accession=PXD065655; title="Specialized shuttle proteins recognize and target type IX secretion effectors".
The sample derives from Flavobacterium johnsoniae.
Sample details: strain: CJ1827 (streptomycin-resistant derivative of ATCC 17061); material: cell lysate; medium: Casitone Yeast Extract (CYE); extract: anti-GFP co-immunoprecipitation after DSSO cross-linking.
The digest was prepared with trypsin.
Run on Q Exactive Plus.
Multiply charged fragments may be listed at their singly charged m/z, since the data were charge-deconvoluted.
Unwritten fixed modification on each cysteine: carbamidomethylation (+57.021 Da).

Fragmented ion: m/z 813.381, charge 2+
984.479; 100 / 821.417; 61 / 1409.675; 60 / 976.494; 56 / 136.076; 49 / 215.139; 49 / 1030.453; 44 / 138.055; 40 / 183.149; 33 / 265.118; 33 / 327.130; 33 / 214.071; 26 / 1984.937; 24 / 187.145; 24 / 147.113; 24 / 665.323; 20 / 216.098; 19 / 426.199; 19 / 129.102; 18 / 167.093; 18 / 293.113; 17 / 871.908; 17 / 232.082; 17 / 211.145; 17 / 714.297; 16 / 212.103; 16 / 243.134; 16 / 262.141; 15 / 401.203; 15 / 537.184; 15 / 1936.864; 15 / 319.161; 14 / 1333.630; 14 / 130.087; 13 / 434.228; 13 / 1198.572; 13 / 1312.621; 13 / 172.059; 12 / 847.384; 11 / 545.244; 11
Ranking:
1. YEDEITDSQIIGDK: probable
Mods: none; Molecular formula: C69H108N16O29; Calculated monoisotopic mass: 1624.7468 Da; Matched intensity: 24%; Cleavages seen: 6 of 13; Source protein: prolyl oligopeptidase (SAMN05444388_102614, A0A1M5JMP6); Location: 301-314; Species: Flavobacterium johnsoniae; Observed mass: 1624.747 Da
Fragment assignments:
147.113 y1 +K
262.141 y2 +D
319.161 y3 +G
976.494 y9
293.113 b2 +YE
537.184 b4 +DE
129.102 y1-18
130.087 y1-17
265.118 a2
136.076 imm. Y